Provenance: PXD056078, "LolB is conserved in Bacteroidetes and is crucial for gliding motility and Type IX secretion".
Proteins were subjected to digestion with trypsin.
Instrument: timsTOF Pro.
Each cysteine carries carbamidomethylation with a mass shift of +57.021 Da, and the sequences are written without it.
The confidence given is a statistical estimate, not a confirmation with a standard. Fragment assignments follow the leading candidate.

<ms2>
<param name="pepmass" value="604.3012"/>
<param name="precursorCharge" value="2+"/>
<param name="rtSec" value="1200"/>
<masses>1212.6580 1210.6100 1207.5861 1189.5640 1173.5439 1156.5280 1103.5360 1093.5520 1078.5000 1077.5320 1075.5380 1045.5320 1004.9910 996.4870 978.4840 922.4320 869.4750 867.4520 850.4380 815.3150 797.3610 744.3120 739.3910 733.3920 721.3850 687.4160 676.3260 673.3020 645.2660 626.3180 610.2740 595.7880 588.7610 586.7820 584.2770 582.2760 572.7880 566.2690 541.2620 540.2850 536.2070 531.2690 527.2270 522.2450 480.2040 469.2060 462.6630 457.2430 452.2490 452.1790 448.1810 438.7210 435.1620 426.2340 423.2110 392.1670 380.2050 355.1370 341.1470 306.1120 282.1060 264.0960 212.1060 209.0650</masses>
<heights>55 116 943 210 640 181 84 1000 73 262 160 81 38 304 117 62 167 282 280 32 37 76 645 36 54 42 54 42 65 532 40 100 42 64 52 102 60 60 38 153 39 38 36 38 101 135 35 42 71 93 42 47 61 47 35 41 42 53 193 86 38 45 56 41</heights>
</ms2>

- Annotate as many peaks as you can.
  452.2490 → y4
626.3180 → y6 +SS
739.3910 → y7 +L
867.4520 → y8 +Q
996.4870 → y9 +E
1093.5520 → y10 +P
212.1060 → b2 +NP
341.1470 → b3 +E
469.2060 → b4 +Q
721.3850 → y7-H2O
850.4380 → y8-NH3
978.4840 → y9-H2O
1075.5380 → y10-H2O
452.1790 → b4-NH3
595.7880 → precursor-NH3++

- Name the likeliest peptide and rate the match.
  {"NPEQLSSYAAK": "secure"}

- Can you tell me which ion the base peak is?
  Peak at m/z 1093.5520, assigned y10: the last 10 residues (PEQLSSYAAK), charge 1+.

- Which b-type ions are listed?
  b2, b3 and b4.

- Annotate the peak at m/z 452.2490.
  The ion y4 gives the peak at m/z 452.2490; it corresponds to the last 4 residues (YAAK), charge 1+.